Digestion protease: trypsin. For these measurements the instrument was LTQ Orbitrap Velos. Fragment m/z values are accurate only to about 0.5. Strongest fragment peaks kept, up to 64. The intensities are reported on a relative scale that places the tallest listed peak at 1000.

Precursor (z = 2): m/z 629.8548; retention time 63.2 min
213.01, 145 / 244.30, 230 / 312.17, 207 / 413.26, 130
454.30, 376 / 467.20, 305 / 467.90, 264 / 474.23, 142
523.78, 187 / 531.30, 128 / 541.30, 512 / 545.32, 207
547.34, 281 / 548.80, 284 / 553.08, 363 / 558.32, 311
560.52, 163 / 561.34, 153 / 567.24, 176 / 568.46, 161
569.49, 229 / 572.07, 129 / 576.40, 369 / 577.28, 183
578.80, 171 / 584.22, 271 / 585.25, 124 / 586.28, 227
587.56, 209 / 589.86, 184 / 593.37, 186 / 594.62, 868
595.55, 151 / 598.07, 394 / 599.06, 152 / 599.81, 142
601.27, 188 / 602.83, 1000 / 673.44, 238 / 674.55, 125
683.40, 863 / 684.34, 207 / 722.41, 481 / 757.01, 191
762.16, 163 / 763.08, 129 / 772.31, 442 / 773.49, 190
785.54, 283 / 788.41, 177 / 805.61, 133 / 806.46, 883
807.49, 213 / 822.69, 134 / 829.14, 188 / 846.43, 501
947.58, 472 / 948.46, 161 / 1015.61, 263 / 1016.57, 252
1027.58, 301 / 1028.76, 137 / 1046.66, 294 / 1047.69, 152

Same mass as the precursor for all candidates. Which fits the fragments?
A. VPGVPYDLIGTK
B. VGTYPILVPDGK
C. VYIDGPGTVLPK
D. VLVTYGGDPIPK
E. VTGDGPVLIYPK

Option D: VLVTYGGDPIPK. b and y ion matches: 1 for A, 0 for B, 2 for C, 15 for D and 3 for E.

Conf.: 0.99
Matched peaks:
244.30	y2
312.17	b3
413.26	b4
454.30	y4
558.32	b5-H2O
569.49	y5
576.40	b5
577.28	b5 iso1
683.40	y7
684.34	y7 iso1
805.61	b8
846.43	y8
947.58	y9
948.46	y9 iso1
1015.61	b10
1046.66	y10
1047.69	y10 iso1